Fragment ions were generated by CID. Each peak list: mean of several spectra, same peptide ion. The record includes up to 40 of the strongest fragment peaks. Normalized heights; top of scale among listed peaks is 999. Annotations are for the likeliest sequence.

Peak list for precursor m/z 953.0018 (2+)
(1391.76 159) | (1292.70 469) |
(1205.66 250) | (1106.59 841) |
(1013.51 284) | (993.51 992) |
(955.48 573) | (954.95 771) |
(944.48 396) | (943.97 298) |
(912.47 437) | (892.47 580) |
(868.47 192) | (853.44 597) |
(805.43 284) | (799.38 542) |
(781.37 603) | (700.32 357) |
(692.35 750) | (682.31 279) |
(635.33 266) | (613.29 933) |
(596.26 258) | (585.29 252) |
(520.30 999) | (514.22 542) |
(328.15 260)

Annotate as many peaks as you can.
520.30 = y4 | 993.51 = y9 | 613.29 = b6 | 1106.59 = y10 | 692.35 = y6 | 781.37 = b8-H2O | 853.44 = y16^2 | 892.47 = y8 | 514.22 = b5 | 799.38 = b8 | 1292.70 = y12 | 912.47 = b9 | 944.48 = prec-NH3^2 | 700.32 = b7 | 943.97 = prec-H2O^2 | 1013.51 = b10 | 805.43 = y7 | 682.31 = b7-H2O | 635.33 = y5 | 328.15 = b3 | 596.26 = b6-NH3 | 585.29 = a6 | 1205.66 = y11 | 1391.76 = y13

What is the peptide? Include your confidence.
1. AQQGEVSVITSLGDPLYK - 0.99

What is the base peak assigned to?
At m/z 520.30 the ion is y4, which denotes the last 4 residues (PLYK), charge 1+.